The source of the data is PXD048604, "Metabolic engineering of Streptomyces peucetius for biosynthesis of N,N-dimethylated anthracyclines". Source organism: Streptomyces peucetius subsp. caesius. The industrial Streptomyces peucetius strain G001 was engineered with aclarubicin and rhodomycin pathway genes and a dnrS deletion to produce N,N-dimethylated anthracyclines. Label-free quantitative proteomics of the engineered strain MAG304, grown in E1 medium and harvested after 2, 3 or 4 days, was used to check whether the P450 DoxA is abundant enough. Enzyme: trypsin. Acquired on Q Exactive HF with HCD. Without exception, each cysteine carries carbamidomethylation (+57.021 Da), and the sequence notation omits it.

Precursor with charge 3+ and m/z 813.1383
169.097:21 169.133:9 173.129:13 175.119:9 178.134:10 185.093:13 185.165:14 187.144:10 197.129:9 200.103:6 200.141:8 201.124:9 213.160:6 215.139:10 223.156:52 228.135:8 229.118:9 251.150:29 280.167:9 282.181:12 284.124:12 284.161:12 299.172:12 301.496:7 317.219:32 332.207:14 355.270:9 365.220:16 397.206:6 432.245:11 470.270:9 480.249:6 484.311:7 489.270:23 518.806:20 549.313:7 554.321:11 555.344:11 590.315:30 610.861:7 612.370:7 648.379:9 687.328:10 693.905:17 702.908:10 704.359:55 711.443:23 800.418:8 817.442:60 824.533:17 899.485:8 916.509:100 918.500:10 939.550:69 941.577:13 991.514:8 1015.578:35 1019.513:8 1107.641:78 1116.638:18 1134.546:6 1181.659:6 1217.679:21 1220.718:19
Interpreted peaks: y3 +GLK 317.219; y4 +D 432.245; y5 +G 489.270; y6 +T 590.315; y7 +N 704.359; y8 +L 817.442; y9 +V 916.509; y10 +V 1015.578; y11 +T 1116.638; y12 +T 1217.679; b3 +KLI 355.270; b4 +E 484.311; b5 +A 555.344; b6 +G 612.370; b7 +V 711.443; b8 +L 824.533; b9 +D 939.550; b10 2+ +P 518.806; b11 +A 1107.641; b11 2+ 554.321; b12 +L 1220.718; b12 2+ 610.861; y7-NH3 687.328; y8-NH3 800.418; y9-NH3 899.485; b3-H2O 2+ 169.133; b14-H2O 2+ 702.908; PA internal 169.097; TV-CO internal 173.129; VL-CO internal 185.165; LT-CO internal 187.144; LT-H2O internal 197.129; LN-CO internal 200.141; TV internal 201.124; VL internal 213.160; LT internal 215.139; LN internal 228.135; LD internal 229.118; PAL internal 282.181; DPA internal 284.124; LDPA internal 397.206
Ranked matches: {"KLIEAGVLDPALTTVVLNTGDGLK": "confident"}
Monoisotopic mass: 2436.3839 Da; Share of listed intensity explained: 75%; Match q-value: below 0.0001; Measured neutral mass: 2436.393 Da
Probable co-eluting peptide: HIVAQVIDDIAGHTLASASTLDTSIRGGEGDK, charge 4, m/z 812.67; its peaks: b2 251.150; b5 549.313; b6 648.379; b9 991.514; y10 1019.513; y11 1134.546